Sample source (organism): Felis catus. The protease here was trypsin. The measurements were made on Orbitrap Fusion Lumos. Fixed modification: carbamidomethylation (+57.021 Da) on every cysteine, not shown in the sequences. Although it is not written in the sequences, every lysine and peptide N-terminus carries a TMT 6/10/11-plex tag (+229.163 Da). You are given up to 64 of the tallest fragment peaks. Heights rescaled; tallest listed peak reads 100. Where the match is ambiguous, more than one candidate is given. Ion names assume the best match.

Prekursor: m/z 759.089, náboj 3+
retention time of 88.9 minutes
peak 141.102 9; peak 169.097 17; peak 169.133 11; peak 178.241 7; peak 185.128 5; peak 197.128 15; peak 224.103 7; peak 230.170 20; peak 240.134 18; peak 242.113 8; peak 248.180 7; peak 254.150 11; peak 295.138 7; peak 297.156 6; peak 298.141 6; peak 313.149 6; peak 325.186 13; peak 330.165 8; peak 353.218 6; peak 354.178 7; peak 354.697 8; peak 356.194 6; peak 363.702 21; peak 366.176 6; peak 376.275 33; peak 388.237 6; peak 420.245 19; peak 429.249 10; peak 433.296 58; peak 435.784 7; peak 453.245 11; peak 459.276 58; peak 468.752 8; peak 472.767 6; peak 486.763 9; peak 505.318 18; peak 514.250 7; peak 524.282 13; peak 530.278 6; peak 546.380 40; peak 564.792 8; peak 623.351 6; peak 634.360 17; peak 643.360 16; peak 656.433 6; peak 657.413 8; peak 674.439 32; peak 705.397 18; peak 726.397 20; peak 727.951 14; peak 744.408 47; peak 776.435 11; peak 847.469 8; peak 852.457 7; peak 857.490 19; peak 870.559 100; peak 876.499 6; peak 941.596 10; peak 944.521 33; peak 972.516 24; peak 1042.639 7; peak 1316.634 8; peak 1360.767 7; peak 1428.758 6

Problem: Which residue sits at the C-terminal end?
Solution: Residue: lysine (K).

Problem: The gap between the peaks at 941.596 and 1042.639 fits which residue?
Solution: That is a gap of 101.043, so it matches threonine (T) (residue mass 101.048).

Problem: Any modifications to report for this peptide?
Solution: No reportable modification.

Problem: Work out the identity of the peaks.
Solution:
* 376.28 = y1 +K
* 433.30 = y2 +G
* 546.38 = y3 +L
* 674.44 = y4 +Q
* 870.56 = y6 +PV
* 435.78 = y6++
* 941.60 = y7 +A
* 1042.64 = y8 +T
* 944.52 = y17++
* 388.24 = b2 +SA
* 459.28 = b3 +A
* 643.36 = b5 +PS
* 744.41 = b6 +T
* 857.49 = b7 +L
* 972.52 = b8 +D
* 656.43 = y4-H2O
* 657.41 = y4-NH3
* 726.40 = b6-H2O
* 141.10 = int. AP-CO
* 169.10 = int. AP
* 169.13 = int. PV-CO
* 197.13 = int. PV
* 240.13 = int. AAP
* 325.19 = int. PVQ
* 330.17 = int. TLD
* 514.25 = int. PSTLD
* 230.17 = cleaved tag

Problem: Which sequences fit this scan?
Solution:
* SAAPSTLDSSSTAPVQLGK, probability 99%

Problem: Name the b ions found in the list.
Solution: b2, b3, b5, b6, b7 and b8.

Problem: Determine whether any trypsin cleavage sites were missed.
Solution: No.

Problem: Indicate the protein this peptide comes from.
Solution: Signal recognition particle receptor subunit beta (SRPRB, A0ABI7XYM7), residues 234 to 252.

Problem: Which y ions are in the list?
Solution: y1, y2, y3, y4, y6, y7, y8 and y17.